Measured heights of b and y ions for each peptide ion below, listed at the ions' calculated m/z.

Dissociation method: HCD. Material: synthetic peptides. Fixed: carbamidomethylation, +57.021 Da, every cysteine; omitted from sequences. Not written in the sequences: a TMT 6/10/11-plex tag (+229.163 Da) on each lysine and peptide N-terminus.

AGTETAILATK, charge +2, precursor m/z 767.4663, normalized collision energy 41
301.207: 3401 [b1+]
358.229: 2200 [b2+]
376.276: 4500 [y1+]
459.276: 2100 [b3+]
477.323: 4099 [y2+]
548.361: 4099 [y3+]
588.319: 4900 [b4+]
689.367: 6099 [b5+]
760.404: 10000 [b6+]
774.529: 1300 [y5+]
873.488: 5601 [b7+]
946.613: 700 [y7+]
986.572: 2600 [b8+]
1057.609: 1000 [b9+]
1075.656: 300 [y8+]
1158.657: 200 [b10+]
1176.704: 200 [y9+]
1233.725: 300 [y10+]

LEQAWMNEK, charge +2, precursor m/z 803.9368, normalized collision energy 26
343.254: 7500 [b1+]
376.276: 9199 [y1+]
472.297: 7998 [b2+]
505.318: 2200 [y2+]
600.355: 5698 [b3+]
619.361: 5000 [y3+]
671.393: 7998 [b4+]
750.402: 10000 [y4+]
857.472: 5498 [b5+]
936.481: 7002 [y5+]
988.512: 3000 [b6+]
1007.518: 5801 [y6+]
1102.555: 2000 [b7+]
1135.577: 6099 [y7+]
1231.598: 4900 [b8+]
1264.619: 6299 [y8+]

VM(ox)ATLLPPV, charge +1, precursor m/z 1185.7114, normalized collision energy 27
312.192: 300 [y3+]
476.274: 100 [b2+]
547.311: 100 [b3+]
648.359: 400 [b4+]
761.443: 2100 [b5+]
874.527: 10000 [b6+]
971.580: 200 [b7+]

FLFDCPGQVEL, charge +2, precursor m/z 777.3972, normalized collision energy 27
261.145: 900 [y2+]
360.213: 900 [y3+]
377.239: 300 [b1+]
490.323: 400 [b2+]
637.391: 700 [b3+]
642.346: 1899 [y6+]
752.418: 2300 [b4+]
912.449: 10000 [b5+]
1066.523: 1600 [b7+]
1194.582: 3799 [b8+]
1293.650: 2100 [b9+]

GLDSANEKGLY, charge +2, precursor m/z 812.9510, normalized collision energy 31
287.192: 1400 [b1+]
400.276: 1500 [b2+]
515.303: 10000 [b3+]
602.335: 1100 [b4+]
637.361: 3899 [b8++]
665.872: 3999 [b9++]
673.372: 900 [b5+]
709.445: 2700 [y4+]
722.414: 6602 [b10++]
787.415: 1100 [b6+]
838.487: 600 [y5+]
916.457: 1400 [b7+]
952.530: 600 [y6+]
1023.567: 500 [y7+]
1110.599: 3201 [y8+]
1225.626: 700 [y9+]
1338.710: 200 [y10+]

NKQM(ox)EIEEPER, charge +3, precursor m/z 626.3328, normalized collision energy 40
175.119: 10000 [y1+]
304.162: 300 [y2+]
344.213: 1600 [b1+]
351.239: 1700 [b2++]
401.214: 9302 [y3+]
415.268: 2800 [b3++]
488.786: 500 [b4++]
530.257: 3401 [y4+]
553.307: 1700 [b5++]
609.849: 600 [b6++]
659.299: 1500 [y5+]
674.371: 1100 [b7++]
701.471: 200 [b2+]
738.892: 700 [b8++]
772.384: 2200 [y6+]
787.418: 500 [b9++]
851.940: 300 [b10++]
901.426: 1400 [y7+]

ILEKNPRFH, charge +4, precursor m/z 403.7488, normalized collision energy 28
156.077: 6299 [y1+]
278.653: 4199 [y4++]
303.145: 1300 [y2+]
335.675: 400 [y5++]
343.205: 1200 [y6+++]
343.254: 3601 [b1+]
423.914: 500 [y8+++]
437.283: 8198 [b7+++]
456.338: 4700 [b2+]
459.246: 600 [y3+]
471.823: 7002 [b4++]
486.306: 3999 [b8+++]
514.304: 1700 [y6++]
528.845: 10000 [b5++]
556.299: 4800 [y4+]
577.371: 200 [b6++]
578.825: 1000 [y7++]
585.381: 2100 [b3+]
635.367: 2500 [y8++]
670.342: 1500 [y5+]

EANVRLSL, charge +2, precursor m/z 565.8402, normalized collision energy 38
132.102: 1400 [y1+]
219.134: 3601 [y2+]
332.218: 400 [y3+]
359.213: 4099 [b1+]
386.737: 1899 [y7++]
400.235: 8398 [b5++]
430.250: 2100 [b2+]
456.777: 1400 [b6++]
488.319: 1000 [y4+]
500.293: 3301 [b7++]
544.293: 10000 [b3+]
587.388: 700 [y5+]
643.361: 4099 [b4+]
701.430: 1000 [y6+]
772.468: 4099 [y7+]

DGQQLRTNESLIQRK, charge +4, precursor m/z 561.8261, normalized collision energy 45
266.692: 400 [y2++]
330.721: 700 [y3++]
345.197: 5000 [b1+]
376.276: 8701 [y1+]
387.263: 1000 [y4++]
402.219: 4600 [b2+]
443.805: 1000 [y5++]
464.264: 1500 [b6++]
487.321: 3000 [y6++]
514.788: 600 [b7++]
530.277: 8501 [b3+]
551.843: 1300 [y7++]
571.809: 4099 [b8++]
608.864: 2300 [y8++]
623.676: 900 [b14+++]
634.036: 3000 [y14+++]
636.331: 6899 [b9++]
658.336: 6401 [b4+]
659.388: 3501 [y9++]
679.847: 10000 [b10++]
736.389: 3899 [b11++]
771.420: 1801 [b5+]
792.931: 800 [b12++]

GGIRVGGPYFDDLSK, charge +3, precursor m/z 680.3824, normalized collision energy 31
287.192: 200 [b1+]
307.203: 900 [b4++]
344.213: 200 [b2+]
356.737: 200 [b5++]
376.276: 2200 [y1+]
385.248: 300 [b6++]
413.758: 900 [b7++]
457.297: 400 [b3+]
462.285: 500 [b8++]
463.308: 4199 [y2+]
543.817: 1100 [b9++]
576.392: 6001 [y3+]
607.319: 400 [y8++]
613.398: 200 [b4+]
617.351: 1300 [b10++]
674.864: 10000 [b11++]
691.419: 5000 [y4+]
732.378: 8901 [b12++]
788.920: 800 [b13++]
806.446: 1801 [y5+]
832.436: 600 [b14++]
876.978: 200 [y14++]
953.514: 800 [y6+]
1086.626: 100 [b9+]
1116.578: 200 [y7+]
1213.630: 100 [y8+]

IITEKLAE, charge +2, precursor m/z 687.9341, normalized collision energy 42
148.060: 100 [y1+]
219.098: 200 [y2+]
343.254: 10000 [b1+]
456.338: 4399 [b2+]
522.347: 2600 [b5++]
557.386: 1801 [b3+]
578.889: 1100 [b6++]
614.407: 600 [b7++]
686.429: 2300 [b4+]
689.440: 1899 [y4+]
818.482: 800 [y5+]
919.530: 1400 [y6+]
1032.614: 1400 [y7+]

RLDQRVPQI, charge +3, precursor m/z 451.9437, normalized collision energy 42
132.102: 793 [y1+]
193.639: 1746 [b1++]
250.181: 159 [b2++]
260.160: 317 [y2+]
307.695: 10000 [b3++]
357.213: 1111 [y3+]
371.724: 1904 [b4++]
386.271: 476 [b1+]
449.775: 1428 [b5++]
547.835: 1111 [b7++]
614.382: 1111 [b3+]
740.441: 793 [y6+]
742.441: 635 [b4+]
855.468: 159 [y7+]